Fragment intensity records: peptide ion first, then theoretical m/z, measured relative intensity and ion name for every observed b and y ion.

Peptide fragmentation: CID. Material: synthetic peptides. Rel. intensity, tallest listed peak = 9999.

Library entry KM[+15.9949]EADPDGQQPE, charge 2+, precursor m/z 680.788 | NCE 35
m/z 245.113: 4499 "y2"
m/z 373.172: 400 "y3"
m/z 405.180: 200 "b3"
m/z 476.217: 500 "b4"
m/z 494.706: 200 "b9++"
m/z 558.252: 1200 "y5"
m/z 591.244: 4599 "b5"
m/z 607.261: 800 "b11++"
m/z 770.332: 4299 "y7"
m/z 803.324: 900 "b7"
m/z 860.345: 300 "b8"
m/z 885.358: 800 "y8"
m/z 956.396: 200 "y9"
m/z 988.404: 1700 "b9"
m/z 1085.438: 100 "y10"
m/z 1116.463: 9999 "b10"

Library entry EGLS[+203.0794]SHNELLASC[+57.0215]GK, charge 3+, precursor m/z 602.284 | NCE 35
m/z 204.134: 900 "y2"
m/z 522.234: 200 "y5"
m/z 529.225: 100 "b8++"
m/z 585.767: 100 "b9++"
m/z 590.267: 200 "b4"
m/z 635.318: 200 "y6"
m/z 801.359: 9999 "b13++"

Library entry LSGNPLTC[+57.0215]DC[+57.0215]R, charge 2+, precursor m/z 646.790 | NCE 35
m/z 201.123: 300 "b2"
m/z 335.150: 2800 "y2"
m/z 372.188: 2199 "b4"
m/z 450.177: 600 "y3"
m/z 461.199: 3401 "y7++"
m/z 469.241: 200 "b5"
m/z 518.221: 500 "y8++"
m/z 546.732: 1000 "y9++"
m/z 582.325: 900 "b6"
m/z 590.248: 1000 "y10++"
m/z 610.207: 3100 "y4"
m/z 683.372: 300 "b7"
m/z 711.255: 4099 "y5"
m/z 824.339: 700 "y6"
m/z 843.403: 200 "b8"
m/z 921.392: 9999 "y7"
m/z 958.430: 2500 "b9"
m/z 1035.435: 400 "y8"
m/z 1092.456: 900 "y9"
m/z 1118.460: 200 "b10"
m/z 1179.488: 100 "y10"

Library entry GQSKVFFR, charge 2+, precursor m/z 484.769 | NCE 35
m/z 175.119: 5834 "y1"
m/z 186.087: 1875 "b2"
m/z 201.111: 625 "b4++"
m/z 273.119: 1042 "b3"
m/z 284.666: 208 "y4++"
m/z 322.187: 1666 "y2"
m/z 324.179: 417 "b6++"
m/z 348.713: 2084 "y5++"
m/z 392.229: 5414 "y6++"
m/z 401.214: 1875 "b4"
m/z 456.259: 5000 "y7++"
m/z 469.256: 9999 "y3"
m/z 500.283: 1875 "b5"
m/z 568.324: 9584 "y4"
m/z 647.351: 625 "b6"
m/z 696.419: 3125 "y5"
m/z 783.451: 6459 "y6"
m/z 794.420: 2707 "b7"